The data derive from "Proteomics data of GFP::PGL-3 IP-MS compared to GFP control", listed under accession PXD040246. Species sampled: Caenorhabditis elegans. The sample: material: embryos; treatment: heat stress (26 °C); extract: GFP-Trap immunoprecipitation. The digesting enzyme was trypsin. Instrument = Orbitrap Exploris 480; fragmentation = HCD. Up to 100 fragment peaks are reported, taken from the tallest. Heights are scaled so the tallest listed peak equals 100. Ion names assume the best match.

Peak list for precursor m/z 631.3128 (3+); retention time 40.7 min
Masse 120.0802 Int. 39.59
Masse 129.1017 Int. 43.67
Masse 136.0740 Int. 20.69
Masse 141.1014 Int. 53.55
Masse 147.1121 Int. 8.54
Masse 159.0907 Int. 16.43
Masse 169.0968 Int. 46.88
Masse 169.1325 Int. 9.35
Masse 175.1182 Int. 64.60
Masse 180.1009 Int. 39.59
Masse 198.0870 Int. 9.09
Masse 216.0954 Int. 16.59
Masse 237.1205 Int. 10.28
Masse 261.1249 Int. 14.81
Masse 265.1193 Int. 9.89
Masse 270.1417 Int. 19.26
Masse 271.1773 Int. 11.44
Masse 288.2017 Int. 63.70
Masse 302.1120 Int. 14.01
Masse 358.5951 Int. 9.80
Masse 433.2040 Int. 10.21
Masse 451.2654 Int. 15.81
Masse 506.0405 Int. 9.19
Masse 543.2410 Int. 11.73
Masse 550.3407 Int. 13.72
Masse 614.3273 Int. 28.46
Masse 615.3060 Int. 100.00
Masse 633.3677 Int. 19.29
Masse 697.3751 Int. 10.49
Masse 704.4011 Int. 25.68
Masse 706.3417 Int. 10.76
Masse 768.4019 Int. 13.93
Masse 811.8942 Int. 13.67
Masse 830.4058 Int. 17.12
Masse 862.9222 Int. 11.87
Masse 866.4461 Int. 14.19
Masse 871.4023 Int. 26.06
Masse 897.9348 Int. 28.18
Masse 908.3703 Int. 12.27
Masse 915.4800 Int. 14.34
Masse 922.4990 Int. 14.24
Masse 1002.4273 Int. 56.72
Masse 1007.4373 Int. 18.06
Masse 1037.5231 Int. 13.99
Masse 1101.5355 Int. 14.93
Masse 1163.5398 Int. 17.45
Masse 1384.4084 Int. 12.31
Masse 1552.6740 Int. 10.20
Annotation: {"120.0802": "imm. F", "136.0740": "imm. Y", "141.1014": "a2", "169.0968": "b2", "175.1182": "y1", "237.1205": "int. TY-28", "265.1193": "int. TY", "270.1417": "b3", "271.1773": "y2-17", "288.2017": "y2", "433.2040": "b4", "451.2654": "y3", "550.3407": "y4", "633.3677": "y5-64", "697.3751": "y5", "704.4011": "y6-64", "768.4019": "y6", "811.8942": "y13^2", "897.9348": "y15^2", "915.4800": "y7", "1101.5355": "y9"}
Call: PATYTEKDAFAM[+15.9949]VYLR (confident, 99%)
Calculated mass: 1890.9186 Da
Precursor error: -1.1 ppm
Cleavages seen: 12 of 15
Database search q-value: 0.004
From protein: Vitellogenin-2 (vit-2, P05690)
Residues: 760-775
Taxon: Caenorhabditis elegans
Residues the ladder does not order: T5-K7, D8-A9